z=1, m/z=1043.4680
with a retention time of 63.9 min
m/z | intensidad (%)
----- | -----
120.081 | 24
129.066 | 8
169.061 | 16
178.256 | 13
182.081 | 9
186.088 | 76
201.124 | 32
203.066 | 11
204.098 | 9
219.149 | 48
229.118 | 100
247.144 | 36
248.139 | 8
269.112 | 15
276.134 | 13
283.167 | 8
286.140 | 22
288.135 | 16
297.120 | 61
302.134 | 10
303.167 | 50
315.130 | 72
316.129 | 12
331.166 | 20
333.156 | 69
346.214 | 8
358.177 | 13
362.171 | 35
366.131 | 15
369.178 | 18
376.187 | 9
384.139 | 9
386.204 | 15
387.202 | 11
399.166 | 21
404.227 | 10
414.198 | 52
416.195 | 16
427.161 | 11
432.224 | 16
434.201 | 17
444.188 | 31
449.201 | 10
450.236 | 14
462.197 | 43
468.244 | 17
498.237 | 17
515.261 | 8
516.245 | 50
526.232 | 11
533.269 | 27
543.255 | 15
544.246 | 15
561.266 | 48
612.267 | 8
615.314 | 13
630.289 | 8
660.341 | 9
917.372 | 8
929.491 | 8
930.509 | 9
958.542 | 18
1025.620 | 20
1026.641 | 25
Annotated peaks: y1 (182.081), y2 (269.112), y3 (384.139), b2 (229.118), b3 (286.140), b4 (414.198), b5 (561.266), b6 (660.341), y3-H2O (366.131), y5-H2O (612.267), b5-H2O (543.255), b5-NH3 (544.246), a2 (201.124), a4 (386.204), a5 (533.269), internal-EGQ-H2O (297.120), internal-VDS (302.134), internal-EGQ (315.130), internal-GQF (333.156), internal-FVD (362.171), internal-GQFV (432.224), internal-FVDS (449.201), internal-EGQF (462.197), immonium F (120.081)
Possible sequences:
1. VEGQFVDSY, probability 99%
Calculated monoisotopic mass: 1042.4607 Da; Error: -0.0 ppm; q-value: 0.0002; Source protein: GTP-binding protein Rheb (RHEB, Q15382); Protein positions: 27-35; Species: Homo sapiens; Residues the ladder does not order: V1-E2

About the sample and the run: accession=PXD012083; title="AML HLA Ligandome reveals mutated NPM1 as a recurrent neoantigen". Sample origin: Homo sapiens. The study profiles HLA class I and class II (HLA-DR) ligandomes of primary acute myeloid leukemia tumor samples and two AML cell lines to look for endogenous neoantigens from recurrent shared mutations such as NPM1. Thirteen patient PBMC samples were each measured three times with complementary acquisition methods on an Orbitrap Elite, and the cell lines were measured on a Fusion Lumos. Conditions of this sample: clinical group: acute myeloid leukemia; extract: HLA-bound peptides (immunoprecipitation). The peptides under study were measured in the absence of a protease digestion step. The fragmentation method was HCD.